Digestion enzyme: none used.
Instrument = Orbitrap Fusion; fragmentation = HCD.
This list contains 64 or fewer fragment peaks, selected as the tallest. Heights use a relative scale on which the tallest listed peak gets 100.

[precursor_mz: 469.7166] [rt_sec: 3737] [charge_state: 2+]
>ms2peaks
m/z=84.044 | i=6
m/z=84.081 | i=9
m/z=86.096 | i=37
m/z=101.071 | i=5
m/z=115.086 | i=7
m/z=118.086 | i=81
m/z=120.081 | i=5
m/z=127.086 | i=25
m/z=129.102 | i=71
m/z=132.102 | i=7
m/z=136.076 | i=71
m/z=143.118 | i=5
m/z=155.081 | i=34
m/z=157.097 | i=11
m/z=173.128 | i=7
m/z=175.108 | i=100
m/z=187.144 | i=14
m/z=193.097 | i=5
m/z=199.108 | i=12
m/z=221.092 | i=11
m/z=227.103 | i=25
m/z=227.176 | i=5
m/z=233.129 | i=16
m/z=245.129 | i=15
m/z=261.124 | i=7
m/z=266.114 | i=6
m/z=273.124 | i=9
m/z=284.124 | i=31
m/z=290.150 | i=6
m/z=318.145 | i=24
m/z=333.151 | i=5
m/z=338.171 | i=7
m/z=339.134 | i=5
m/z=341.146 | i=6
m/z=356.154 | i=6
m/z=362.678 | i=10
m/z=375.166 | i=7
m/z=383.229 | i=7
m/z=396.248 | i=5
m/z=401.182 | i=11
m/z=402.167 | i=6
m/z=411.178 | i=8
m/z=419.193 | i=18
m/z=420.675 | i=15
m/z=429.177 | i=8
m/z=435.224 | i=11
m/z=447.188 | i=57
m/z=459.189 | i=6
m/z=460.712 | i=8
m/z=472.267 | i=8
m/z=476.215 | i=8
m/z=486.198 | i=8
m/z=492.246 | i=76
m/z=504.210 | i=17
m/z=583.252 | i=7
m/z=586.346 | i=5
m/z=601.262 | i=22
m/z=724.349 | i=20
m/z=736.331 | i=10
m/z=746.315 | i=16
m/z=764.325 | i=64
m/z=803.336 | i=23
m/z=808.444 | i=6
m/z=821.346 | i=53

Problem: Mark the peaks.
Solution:
m/z 84.044: imm E-H2O
m/z 118.086: y1
m/z 127.086: internal GP-CO
m/z 136.076: imm Y
m/z 155.081: internal GP
m/z 157.097: y2-H2O
m/z 175.108: y2
m/z 193.097: a2
m/z 199.108: internal PE-CO
m/z 221.092: b2
m/z 227.103: internal PE
m/z 233.129: internal PY-CO
m/z 261.124: internal PY
m/z 266.114: internal GPE-H2O
m/z 284.124: internal GPE
m/z 290.150: a3
m/z 318.145: b3
m/z 338.171: y3
m/z 341.146: internal GPEG
m/z 375.166: internal GPYG
m/z 419.193: a4
m/z 429.177: b4-H2O
m/z 435.224: y4
m/z 447.188: b4
m/z 460.712: p-H2O++
m/z 476.215: a5
m/z 486.198: b5-H2O
m/z 492.246: y5
m/z 504.210: b5
m/z 583.252: b6-H2O
m/z 601.262: b6
m/z 736.331: a7
m/z 746.315: b7-H2O
m/z 764.325: b7
m/z 803.336: b8-H2O
m/z 821.346: b8

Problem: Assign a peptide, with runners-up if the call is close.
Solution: {"YGPEGPYGV": 0.98}

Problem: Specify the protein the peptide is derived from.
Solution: Membrane-associated progesterone receptor component 1 (PGRMC1, O00264), residues 107 to 115.

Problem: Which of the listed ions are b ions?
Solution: b2, b3, b4, b5, b6, b7 and b8.

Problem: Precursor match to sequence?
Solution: Error +0.5 ppm vs. calculated m/z 469.7164.